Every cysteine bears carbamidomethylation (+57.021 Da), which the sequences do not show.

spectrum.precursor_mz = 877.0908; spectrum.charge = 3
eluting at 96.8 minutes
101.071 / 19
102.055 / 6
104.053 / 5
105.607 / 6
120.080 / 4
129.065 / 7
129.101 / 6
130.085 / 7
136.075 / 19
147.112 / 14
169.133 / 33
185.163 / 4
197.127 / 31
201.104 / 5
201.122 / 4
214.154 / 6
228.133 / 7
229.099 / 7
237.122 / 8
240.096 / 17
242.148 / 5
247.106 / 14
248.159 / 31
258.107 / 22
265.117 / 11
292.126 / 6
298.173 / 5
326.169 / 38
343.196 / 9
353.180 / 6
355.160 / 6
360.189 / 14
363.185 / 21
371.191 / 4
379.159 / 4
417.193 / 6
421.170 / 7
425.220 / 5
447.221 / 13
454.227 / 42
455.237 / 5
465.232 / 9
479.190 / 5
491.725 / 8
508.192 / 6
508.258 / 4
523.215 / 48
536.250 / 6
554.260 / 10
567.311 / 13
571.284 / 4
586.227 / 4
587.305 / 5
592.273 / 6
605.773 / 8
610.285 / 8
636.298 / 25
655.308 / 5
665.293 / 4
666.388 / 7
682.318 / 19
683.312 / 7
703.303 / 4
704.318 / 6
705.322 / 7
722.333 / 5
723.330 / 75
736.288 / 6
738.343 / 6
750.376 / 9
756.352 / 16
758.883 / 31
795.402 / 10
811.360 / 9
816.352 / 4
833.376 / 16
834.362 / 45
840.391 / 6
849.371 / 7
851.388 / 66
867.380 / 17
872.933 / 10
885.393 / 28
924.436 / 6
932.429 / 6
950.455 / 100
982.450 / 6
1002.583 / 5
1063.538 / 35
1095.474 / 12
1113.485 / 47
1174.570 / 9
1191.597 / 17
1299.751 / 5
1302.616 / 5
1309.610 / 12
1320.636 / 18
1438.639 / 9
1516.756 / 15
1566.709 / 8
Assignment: YTLSYQEPMPVEQLVQSLCDTK (confidence 99%)
Modified residues: only the fixed ones; Formula: C115H181N27O39S2; Theoretical neutral mass: 2628.2451 Da; Error: +2.1 ppm; Protein's organism: Marchantia polymorpha; Residues the ladder does not order: Y1-T2, L3-S4, Y5-Q6, P10-V11
Explained peaks:
* 147.112 = y(1) +K
* 248.159 = y(2) +T
* 363.185 = y(3) +D
* 523.215 = y(4) +C
* 636.298 = y(5) +L
* 723.330 = y(6) +S
* 851.388 = y(7) +Q
* 950.455 = y(8) +V
* 1063.538 = y(9) +L
* 1191.597 = y(10) +Q
* 1320.636 = y(11) +E
* 1516.756 = y(13) +PV
* 758.883 = y(13)^2
* 872.933 = y(15)^2 +PM
* 265.117 = b(2) +YT
* 465.232 = b(4) +LS
* 756.352 = b(6) +YQ
* 885.393 = b(7) +E
* 982.450 = b(8) +P
* 1113.485 = b(9) +M
* 1309.610 = b(11) +PV
* 1438.639 = b(12) +E
* 1566.709 = b(13) +Q
* 129.101 = y(1)-18
* 130.085 = y(1)-17
* 705.322 = y(6)-18
* 833.376 = y(7)-18
* 834.362 = y(7)-17
* 417.193 = y(7)-18^2
* 1174.570 = y(10)-17
* 1302.616 = y(11)-18
* 750.376 = y(13)-17^2
* 247.106 = b(2)-18
* 360.189 = b(3)-18
* 447.221 = b(4)-18
* 610.285 = b(5)-18
* 738.343 = b(6)-18
* 867.380 = b(7)-18
* 1095.474 = b(9)-18
* 237.122 = a(2)
* 169.133 = PV-28 internal
* 197.127 = PV internal
* 201.104 = PM-28 internal
* 201.122 = LS internal
* 214.154 = QL-28 internal
* 228.133 = VQ internal
* 229.099 = PM internal
* 240.096 = QE-18 internal
* 242.148 = QL internal
* 258.107 = QE internal
* 292.126 = YQ internal
* 326.169 = PVE internal
* 353.180 = EQL-18 internal
* 355.160 = QEP internal
* 371.191 = EQL internal
* 379.159 = SYQ internal
* 421.170 = YQE internal
* 425.220 = PMPV internal
* 454.227 = PVEQ internal
* 554.260 = PMPVE internal
* 567.311 = PVEQL internal
* 682.318 = PMPVEQ internal
* 101.071 = imm Q
* 102.055 = imm E
* 104.053 = imm M
* 136.075 = imm Y

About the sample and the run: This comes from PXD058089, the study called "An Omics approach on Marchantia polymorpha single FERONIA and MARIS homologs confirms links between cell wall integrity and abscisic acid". Species sampled: Marchantia polymorpha. Experimental condition: run type: fraction series; material: thallus with rhizoids; pooled conditions: Tak-1, Tak-2, Mpfer-1, Mpmri-1; extract: strong cation exchange fractionation; fraction: SCX fraction 7. Digested with trypsin. MS/MS on Q Exactive Plus, fragmentation by HCD.